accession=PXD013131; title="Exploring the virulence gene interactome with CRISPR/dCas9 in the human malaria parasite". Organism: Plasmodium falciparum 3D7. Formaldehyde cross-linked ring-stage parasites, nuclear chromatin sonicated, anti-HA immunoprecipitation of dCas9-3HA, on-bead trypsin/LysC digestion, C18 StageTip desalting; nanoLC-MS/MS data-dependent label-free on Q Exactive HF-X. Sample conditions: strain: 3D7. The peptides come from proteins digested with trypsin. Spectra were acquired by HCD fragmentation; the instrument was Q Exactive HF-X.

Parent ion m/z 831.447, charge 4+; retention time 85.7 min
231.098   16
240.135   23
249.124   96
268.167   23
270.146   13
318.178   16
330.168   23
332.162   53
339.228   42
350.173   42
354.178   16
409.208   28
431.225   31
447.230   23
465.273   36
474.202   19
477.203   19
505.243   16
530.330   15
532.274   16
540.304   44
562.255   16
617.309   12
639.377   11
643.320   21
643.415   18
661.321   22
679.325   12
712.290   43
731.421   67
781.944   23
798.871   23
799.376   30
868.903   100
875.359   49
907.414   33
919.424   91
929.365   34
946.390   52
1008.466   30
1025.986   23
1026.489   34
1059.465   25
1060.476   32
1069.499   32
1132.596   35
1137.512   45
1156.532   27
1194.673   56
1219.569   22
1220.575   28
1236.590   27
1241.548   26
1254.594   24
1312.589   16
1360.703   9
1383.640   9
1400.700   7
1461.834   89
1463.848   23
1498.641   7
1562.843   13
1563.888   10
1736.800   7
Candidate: TFTVTEKPEVIDASELTPAVTTYK(+58.01)LVINGK
Reliability: unlikely
Annotation: b2 (249.124), y13 (1461.834), y13^2+ (731.421), y10 (1194.673), b3-H2O (332.162), b3 (350.173), b10 (1132.596), PAV internal (268.167), VTE internal (330.168), y14^2+ (781.944), b6-H2O (661.321), y6 (643.415), y3 (318.178), b5-H2O (532.274), y5 (530.330), TPA internal (270.146), b6 (679.325), b12 (1360.703)